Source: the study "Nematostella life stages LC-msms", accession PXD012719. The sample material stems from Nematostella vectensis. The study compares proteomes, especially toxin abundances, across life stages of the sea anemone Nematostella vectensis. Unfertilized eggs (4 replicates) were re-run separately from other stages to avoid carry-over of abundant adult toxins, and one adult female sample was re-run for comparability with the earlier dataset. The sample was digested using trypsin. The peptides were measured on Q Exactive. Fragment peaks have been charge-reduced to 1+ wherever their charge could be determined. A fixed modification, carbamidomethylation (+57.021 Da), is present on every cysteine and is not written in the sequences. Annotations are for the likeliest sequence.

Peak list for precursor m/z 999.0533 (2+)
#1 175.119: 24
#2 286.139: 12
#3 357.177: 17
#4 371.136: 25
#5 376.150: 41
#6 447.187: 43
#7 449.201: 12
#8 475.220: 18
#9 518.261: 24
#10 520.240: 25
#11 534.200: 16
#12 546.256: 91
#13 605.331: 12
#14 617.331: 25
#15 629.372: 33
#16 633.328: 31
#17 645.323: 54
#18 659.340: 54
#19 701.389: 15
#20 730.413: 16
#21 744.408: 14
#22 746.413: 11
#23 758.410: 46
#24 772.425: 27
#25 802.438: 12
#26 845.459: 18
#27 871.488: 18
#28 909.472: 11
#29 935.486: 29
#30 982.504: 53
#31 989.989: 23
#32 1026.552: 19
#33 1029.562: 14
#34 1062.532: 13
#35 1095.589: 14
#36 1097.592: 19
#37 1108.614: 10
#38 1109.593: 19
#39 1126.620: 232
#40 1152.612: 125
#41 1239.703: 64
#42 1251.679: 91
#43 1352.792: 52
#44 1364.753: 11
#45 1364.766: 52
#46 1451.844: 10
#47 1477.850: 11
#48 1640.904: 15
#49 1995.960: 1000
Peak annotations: y12 = 1126.620, b5 = 546.256, y13 = 1239.703, b6 = 645.323, internal PYDAVI = 659.340, y14 = 1352.792, b7 = 758.410, internal PYDA = 447.187, internal PYD = 376.150, a6 = 617.331, a5 = 518.261, y12-NH3 = 1109.593, b8 = 871.488, b4 = 475.220, a7 = 730.413, y7 = 701.389, y11 = 1029.562, internal DAV = 286.139, internal YDAV = 449.201, y8 = 802.438, y12-H2O = 1108.614, y15 = 1451.844
Top candidate: VPYDAVILPGGLTGAQNLAK (90%)
PTMs: none
Chemical formula: C91H149N23O27
Calculated mass: 1996.0993 Da
Precursor mass error: -3.6 ppm
Matched intensity: 34%
Cleavages seen: 8 of 19
Precursor neutral mass: 1996.092 Da
Residues the ladder does not order: V1-D4, G10-L12, G14-K20